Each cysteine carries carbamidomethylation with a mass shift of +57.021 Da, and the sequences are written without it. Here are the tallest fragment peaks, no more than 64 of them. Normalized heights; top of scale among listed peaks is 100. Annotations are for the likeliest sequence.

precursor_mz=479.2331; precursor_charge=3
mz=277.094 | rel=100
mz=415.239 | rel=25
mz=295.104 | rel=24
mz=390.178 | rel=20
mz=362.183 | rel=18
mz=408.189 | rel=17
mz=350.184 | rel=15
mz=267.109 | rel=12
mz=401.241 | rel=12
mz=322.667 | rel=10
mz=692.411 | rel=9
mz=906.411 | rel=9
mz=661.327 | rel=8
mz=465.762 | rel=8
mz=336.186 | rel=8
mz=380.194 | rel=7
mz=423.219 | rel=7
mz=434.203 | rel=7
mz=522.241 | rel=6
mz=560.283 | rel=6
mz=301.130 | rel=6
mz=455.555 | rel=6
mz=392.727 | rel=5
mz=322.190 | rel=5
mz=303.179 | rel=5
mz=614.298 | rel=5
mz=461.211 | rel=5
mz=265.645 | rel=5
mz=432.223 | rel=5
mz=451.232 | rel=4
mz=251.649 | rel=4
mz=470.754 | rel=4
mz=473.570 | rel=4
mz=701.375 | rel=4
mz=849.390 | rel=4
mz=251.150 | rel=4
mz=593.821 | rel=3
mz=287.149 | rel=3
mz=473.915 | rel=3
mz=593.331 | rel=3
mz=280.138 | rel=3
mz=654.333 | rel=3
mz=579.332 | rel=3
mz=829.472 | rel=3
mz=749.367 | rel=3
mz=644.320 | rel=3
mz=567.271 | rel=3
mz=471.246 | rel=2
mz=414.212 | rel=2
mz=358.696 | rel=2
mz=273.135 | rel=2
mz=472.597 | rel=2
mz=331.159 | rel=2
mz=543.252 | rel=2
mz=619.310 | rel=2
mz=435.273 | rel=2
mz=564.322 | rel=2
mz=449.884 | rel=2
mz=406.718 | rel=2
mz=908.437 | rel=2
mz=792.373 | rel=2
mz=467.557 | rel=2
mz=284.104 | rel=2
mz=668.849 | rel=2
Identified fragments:
- 303.179: y2
- 432.223: y3
- 560.283: y4
- 661.327: y5
- 792.373: y6
- 849.390: y7
- 906.411: y8
- 522.241: y9 2+
- 614.298: y11 2+
- 455.555: y12 3+
- 280.138: b3
- 265.645: b5 2+
- 644.320: b7
- 322.667: b7 2+
- 567.271: b11 2+
- 414.212: y3-H2O
- 543.252: y4-NH3
Suggested sequence: AHALHGGMTQEQR (99%)
Modified residues: none
Theoretical neutral mass: 1434.6786 Da
Mass error: -0.8 ppm
Intensity explained: 17%
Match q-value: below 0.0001
Order taken from the database: Q12-R13

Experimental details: This sample is of Myxococcus xanthus DK 1622 origin. Sample conditions: strain: DK1622 background; material: cells. Digestion: trypsin. Spectra from Orbitrap Exploris 480, fragmentation method HCD.